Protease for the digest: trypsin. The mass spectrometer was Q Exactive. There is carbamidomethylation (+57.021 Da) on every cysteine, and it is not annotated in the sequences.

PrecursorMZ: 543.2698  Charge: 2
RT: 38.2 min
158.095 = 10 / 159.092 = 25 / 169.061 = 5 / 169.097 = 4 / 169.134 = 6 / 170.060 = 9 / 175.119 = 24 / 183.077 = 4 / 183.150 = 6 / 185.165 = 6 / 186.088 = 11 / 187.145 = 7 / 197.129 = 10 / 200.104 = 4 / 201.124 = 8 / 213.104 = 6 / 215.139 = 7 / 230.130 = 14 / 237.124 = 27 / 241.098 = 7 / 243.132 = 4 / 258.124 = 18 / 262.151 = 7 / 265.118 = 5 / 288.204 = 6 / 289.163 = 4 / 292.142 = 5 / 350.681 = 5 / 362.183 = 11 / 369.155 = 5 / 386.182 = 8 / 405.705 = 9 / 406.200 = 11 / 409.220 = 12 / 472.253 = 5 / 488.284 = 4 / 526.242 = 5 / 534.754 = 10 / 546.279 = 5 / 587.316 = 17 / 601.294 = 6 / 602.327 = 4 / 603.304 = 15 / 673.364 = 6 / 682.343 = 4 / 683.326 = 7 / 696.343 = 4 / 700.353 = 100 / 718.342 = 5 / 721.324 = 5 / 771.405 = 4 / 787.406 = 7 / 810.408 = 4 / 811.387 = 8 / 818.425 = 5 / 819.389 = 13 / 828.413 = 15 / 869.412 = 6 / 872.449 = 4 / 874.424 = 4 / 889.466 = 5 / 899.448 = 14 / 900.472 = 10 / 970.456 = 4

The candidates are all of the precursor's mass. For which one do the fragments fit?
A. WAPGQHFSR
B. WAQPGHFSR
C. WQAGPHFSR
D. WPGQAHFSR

B = WAQPGHFSR. Matching the b and y ions to the spectrum gives 7 for A, 11 for B, 8 for C and 5 for D.

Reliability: confident
Peaks accounted for:
158.095  y1-NH3
159.092  imm W
175.119  y1
200.104  int AQ
230.130  a2
258.124  b2
262.151  y2
292.142  int PGH
350.681  y6++
369.155  b3-NH3
386.182  b3
405.705  y7-H2O++
406.200  y7-NH3++
409.220  y3
526.242  int PGHFS
534.754  precursor-NH3++
546.279  y4
603.304  y5
682.343  y6-H2O
683.326  y6-NH3
700.353  y6
810.408  y7-H2O
811.387  y7-NH3
828.413  y7
899.448  y8